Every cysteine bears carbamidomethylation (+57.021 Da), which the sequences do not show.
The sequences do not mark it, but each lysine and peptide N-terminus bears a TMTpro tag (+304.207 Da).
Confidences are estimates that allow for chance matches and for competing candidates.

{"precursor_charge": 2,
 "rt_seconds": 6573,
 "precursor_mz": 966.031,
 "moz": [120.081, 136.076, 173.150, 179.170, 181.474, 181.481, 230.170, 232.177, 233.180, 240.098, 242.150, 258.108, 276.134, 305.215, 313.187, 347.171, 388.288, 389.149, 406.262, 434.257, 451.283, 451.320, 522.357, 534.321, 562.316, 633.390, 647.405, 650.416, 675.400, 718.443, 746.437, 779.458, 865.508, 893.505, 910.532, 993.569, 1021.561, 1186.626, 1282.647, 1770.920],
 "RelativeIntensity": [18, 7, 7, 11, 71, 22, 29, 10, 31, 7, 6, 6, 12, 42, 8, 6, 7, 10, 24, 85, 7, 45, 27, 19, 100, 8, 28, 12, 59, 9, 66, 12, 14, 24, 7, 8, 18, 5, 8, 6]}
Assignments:
y1+: 451.320
y2+: 522.357
y3+: 650.416
y4+: 779.458
b1+: 434.257
b2+: 562.316
b3+: 675.400
b4+: 746.437
b5+: 893.505
b6+: 1021.561
y3-NH3+: 633.390
a1+: 406.262
a2+: 534.321
a3+: 647.405
a4+: 718.443
a5+: 865.508
a6+: 993.569
EQ-H2O internal: 240.098
QL internal: 242.150
EQ internal: 258.108
FQ internal: 276.134
QLA internal: 313.187
AFQ internal: 347.171
QME internal: 389.149
immonium F: 120.081
intact tag: 305.215
Interpretation: EQLAFQMEQAK
Estimated probability: 99%
Not ruled out: -
Mods: only the fixed ones
Theoretical neutral mass: 1930.0479 Da
Explained intensity: 75%
Bonds covered: 10 of 10
Protein: Huntingtin-interacting protein 1-related protein (Hip1r, Q9JKY5)
Location: 490-500
Neutral mass: 1930.047 Da

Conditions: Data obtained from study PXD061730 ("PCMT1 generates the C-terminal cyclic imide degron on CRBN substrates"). Organisms in this study: Homo sapiens and Mus musculus. The protease here was trypsin. Tandem mass spectra were obtained on Orbitrap Eclipse by means of HCD fragmentation.